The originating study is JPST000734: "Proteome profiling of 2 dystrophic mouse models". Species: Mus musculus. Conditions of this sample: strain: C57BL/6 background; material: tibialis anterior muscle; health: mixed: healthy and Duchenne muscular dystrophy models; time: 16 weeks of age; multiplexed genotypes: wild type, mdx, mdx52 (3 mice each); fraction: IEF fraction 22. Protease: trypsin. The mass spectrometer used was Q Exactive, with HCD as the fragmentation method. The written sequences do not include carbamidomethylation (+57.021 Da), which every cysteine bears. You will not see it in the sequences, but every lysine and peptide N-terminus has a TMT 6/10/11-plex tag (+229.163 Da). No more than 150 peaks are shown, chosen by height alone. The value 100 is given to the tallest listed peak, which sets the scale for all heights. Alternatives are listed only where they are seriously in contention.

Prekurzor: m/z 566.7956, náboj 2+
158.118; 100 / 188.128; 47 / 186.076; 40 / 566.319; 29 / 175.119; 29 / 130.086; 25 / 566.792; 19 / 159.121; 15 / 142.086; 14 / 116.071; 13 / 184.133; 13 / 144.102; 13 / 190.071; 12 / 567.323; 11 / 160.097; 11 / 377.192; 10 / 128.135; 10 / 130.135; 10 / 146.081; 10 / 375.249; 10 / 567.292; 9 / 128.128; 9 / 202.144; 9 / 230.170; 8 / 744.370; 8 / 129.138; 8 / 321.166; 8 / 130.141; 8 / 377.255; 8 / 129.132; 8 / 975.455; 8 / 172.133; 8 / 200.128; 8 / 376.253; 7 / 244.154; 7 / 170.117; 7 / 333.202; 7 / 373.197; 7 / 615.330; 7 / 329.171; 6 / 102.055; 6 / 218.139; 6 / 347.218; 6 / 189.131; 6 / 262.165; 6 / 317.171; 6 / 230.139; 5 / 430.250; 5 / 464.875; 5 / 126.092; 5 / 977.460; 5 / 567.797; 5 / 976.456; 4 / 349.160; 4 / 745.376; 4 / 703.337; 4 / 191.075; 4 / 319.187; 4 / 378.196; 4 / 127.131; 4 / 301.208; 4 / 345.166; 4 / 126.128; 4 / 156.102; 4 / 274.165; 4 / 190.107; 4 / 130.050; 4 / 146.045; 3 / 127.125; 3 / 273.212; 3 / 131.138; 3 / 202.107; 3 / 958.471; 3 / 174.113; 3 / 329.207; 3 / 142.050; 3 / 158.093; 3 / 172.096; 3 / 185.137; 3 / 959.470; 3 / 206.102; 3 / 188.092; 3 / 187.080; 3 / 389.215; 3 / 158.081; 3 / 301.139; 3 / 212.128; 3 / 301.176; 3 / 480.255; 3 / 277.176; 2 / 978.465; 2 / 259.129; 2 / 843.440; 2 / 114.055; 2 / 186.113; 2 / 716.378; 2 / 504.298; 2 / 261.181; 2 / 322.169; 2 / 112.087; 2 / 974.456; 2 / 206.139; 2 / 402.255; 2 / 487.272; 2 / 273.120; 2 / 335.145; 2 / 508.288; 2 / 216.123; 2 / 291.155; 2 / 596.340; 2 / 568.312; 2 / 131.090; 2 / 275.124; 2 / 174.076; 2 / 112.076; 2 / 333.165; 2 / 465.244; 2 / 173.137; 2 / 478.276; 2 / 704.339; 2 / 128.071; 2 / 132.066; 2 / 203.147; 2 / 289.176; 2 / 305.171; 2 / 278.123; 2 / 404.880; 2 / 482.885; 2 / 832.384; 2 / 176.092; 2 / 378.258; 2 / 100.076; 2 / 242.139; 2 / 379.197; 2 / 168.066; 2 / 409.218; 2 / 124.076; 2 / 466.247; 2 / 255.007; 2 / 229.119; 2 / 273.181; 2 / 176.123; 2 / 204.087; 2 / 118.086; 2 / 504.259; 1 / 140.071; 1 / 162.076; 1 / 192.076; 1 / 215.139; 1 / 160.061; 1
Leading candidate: AEGQEVDR (confidence 90%)
PTMs: only the fixed ones | Monoisotopic mass: 1131.5723 Da | Taxon: Mus musculus | Observed mass: 1131.577 Da | Order not shown by the fragments: none
Matched peaks: 102.055 imm. E, 112.087 imm. R-NH3, 126.128 tag reporter, 127.125 tag reporter, 127.131 tag reporter, 128.128 tag reporter, 128.135 tag reporter, 129.132 tag reporter, 129.138 tag reporter, 130.135 tag reporter, 130.141 tag reporter, 131.138 tag reporter, 158.093 y1-NH3, 175.119 y1, 176.123 y1 M+1, 230.170 intact tag, 273.120 y2-NH3, 273.212 a1, 301.208 b1, 389.215 y3, 402.255 a2, 430.250 b2, 487.272 b3, 566.792 p^2, 567.292 p^2 M+1, 567.797 p^2 M+2, 615.330 b4, 703.337 y6, 704.339 y6 M+1, 716.378 a5, 744.370 b5, 745.376 b5 M+1, 832.384 y7, 843.440 b6, 958.471 b7, 959.470 b7 M+1